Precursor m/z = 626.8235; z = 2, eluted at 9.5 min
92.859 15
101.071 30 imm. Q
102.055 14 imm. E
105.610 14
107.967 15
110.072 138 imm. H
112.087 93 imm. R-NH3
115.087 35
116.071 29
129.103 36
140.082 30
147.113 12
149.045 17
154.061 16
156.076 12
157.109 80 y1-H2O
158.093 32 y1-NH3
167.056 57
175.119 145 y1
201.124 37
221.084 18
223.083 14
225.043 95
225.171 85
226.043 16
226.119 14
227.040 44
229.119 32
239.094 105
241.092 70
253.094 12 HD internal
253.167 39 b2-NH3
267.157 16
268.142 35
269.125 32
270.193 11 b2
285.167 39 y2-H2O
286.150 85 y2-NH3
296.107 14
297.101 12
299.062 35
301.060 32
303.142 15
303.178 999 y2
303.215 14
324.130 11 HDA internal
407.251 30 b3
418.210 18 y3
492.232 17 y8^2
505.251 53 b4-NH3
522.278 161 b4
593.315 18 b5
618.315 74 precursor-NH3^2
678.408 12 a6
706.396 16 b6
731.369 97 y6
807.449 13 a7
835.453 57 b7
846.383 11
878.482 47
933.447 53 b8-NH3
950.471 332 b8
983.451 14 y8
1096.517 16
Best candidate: RLHDAIEDQR (0.99)
PTMs: none | Formula: C51H85N19O18 | Theoretical neutral mass: 1251.6320 Da | Mass error: +0.4 ppm | Bonds covered: 8 of 9 | From protein: Parvulin-like PPIase (LMG27198_21340, A0A9W6LS57) | Position in protein: 389-398 | Neutral mass: 1251.632 Da | Residues the ladder does not order: R1-L2

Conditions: Conditions of this sample: organism: bioreactor microbial community (Methylocystis, Pseudoxanthomonas, Meiothermus); treatment: methane with selenate as electron acceptor. Digested with trypsin. Instrument used: Q Exactive Plus. Fragmentation used: HCD.